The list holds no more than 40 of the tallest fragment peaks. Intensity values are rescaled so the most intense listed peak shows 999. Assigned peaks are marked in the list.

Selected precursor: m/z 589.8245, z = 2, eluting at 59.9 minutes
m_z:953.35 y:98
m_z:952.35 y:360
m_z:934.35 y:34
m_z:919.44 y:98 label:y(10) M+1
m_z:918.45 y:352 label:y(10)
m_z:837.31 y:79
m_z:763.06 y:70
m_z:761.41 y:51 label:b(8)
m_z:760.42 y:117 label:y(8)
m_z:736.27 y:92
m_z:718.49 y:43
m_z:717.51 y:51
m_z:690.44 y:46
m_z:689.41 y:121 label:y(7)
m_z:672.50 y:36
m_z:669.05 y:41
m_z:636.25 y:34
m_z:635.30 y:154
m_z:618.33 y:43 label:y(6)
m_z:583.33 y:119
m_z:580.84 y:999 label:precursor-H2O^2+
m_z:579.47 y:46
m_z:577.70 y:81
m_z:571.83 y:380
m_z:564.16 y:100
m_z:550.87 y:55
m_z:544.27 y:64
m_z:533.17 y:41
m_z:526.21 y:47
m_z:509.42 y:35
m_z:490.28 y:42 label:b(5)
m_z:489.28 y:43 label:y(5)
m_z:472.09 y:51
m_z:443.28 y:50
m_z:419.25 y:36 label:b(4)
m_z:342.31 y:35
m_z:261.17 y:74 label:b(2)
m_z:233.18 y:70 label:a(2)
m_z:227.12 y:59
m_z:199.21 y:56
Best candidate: LFGTAAEATAVK (99%)
PTMs: none
Molecular formula: C53H87N13O17
Precursor error: +0.1 ppm
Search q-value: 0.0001
Precursor neutral mass: 1177.634 Da
Residues the ladder does not order: L1-F2, G3-T4, T9-K12

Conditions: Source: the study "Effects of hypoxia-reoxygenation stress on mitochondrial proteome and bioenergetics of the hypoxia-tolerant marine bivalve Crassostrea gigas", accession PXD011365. Sample origin: Magallana gigas. Sample conditions: material: gill mitochondria; extract: phosphoprotein-enriched mitochondrial proteins. Protein cleavage by trypsin. The peptide ions were fragmented by CID. Fragment tolerance: 0.5 m/z.